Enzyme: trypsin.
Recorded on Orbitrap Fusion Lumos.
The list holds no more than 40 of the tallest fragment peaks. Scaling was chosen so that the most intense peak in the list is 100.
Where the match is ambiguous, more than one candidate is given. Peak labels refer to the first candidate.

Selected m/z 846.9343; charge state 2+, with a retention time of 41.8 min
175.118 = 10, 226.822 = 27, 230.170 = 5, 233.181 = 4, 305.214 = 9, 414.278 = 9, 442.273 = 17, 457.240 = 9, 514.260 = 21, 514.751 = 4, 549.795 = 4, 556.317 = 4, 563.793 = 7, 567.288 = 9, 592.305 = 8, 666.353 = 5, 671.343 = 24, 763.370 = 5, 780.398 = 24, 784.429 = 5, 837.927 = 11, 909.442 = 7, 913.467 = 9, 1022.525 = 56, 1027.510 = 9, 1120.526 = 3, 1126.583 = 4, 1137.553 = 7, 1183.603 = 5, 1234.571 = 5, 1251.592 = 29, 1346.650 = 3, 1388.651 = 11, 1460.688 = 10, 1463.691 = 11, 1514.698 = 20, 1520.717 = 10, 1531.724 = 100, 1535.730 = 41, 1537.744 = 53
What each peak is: {"y(1) +R": 175.118, "y(5)": 567.288, "y(6) +V": 666.353, "y(7) +N": 780.398, "y(8) +E": 909.442, "y(9) +L": 1022.525, "y(10) +D": 1137.553, "y(11) +N": 1251.592, "b(1) +(+304.21)-H": 442.273, "b(2) +N": 556.317, "b(3) +D": 671.343, "b(4) +L": 784.429, "b(5) +E": 913.467, "b(6) +N": 1027.510, "b(6)^2": 514.260, "b(7) +V": 1126.583, "b(7)^2": 563.793, "b(8) +G": 1183.603, "b(8)^2": 592.305, "y(7)-NH3": 763.370, "y(10)-NH3": 1120.526, "y(11)-NH3": 1234.571, "a(1)": 414.278, "parent-H2O^2": 837.927, "intact tag": 305.214}
Interpretation: (+304.21)-HNDLENVGYTAR
Est. probability: 99%
Not ruled out: none close
Modifications: a TMTpro tag on the N-terminus | Theoretical neutral mass: 1691.8552 Da | Intensity explained: 50% | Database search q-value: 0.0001 | Neutral mass: 1691.854 Da